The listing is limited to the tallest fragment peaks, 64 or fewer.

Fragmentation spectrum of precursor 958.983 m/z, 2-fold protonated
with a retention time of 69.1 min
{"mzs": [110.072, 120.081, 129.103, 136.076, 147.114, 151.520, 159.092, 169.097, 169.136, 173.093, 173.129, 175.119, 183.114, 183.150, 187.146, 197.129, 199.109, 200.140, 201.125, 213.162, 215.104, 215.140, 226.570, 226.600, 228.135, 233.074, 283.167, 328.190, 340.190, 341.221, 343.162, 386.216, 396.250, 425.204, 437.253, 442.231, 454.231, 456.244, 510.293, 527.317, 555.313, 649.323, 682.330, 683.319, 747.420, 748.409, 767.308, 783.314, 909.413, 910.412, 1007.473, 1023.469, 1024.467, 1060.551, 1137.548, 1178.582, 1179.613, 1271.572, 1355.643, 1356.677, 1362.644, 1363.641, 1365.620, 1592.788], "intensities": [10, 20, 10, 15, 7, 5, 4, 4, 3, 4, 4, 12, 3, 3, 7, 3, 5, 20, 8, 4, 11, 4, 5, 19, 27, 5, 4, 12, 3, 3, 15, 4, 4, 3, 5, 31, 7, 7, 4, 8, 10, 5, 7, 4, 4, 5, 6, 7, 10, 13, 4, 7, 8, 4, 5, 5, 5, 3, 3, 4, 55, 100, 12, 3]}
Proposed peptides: {"VDINIPELNPEMDVYR": "very high, 99%"}
Modifications: none | Chemical formula: C84H133N21O28S | Monoisotopic mass: 1915.9350 Da | Bond coverage: 9 of 15 | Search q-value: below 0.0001
Explained peaks: y1 +R = 175.119, y3 +VY = 437.253, y5 +MD = 683.319, y7 +PE = 909.413, y8 +N = 1023.469, y11 +PEL = 1362.644, b2 +VD = 215.104, b3 +I = 328.190, b4 +N = 442.231, b5 +I = 555.313, b4-NH3 = 425.204, a5 = 527.317, internal-IPE = 340.190, internal-INI = 341.221, internal-DIN = 343.162, internal-NIPE = 454.231, internal-DINI = 456.244, Imm-Y = 136.076, y8 iso1 = 1024.467

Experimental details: Organism(s): Arabidopsis thaliana. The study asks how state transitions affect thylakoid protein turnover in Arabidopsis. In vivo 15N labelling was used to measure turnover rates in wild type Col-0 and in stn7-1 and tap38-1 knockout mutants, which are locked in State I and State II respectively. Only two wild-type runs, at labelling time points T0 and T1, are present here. Thylakoid proteins reduced (TCEP), alkylated (iodoacetamide), trypsin in-solution digest, C18 desalting; nano-LC (Ultimate 3000, PepMap C18) on Orbitrap Exploris 240 with a long acetonitrile gradient; 15N metabolic labelling for turnover. Experimental condition: strain: Col-0; genotype: wild type; treatment: 15N metabolic labelling. The proteins had been digested by trypsin. The measurements used Orbitrap Exploris 240 as the mass spectrometer and HCD for fragmentation.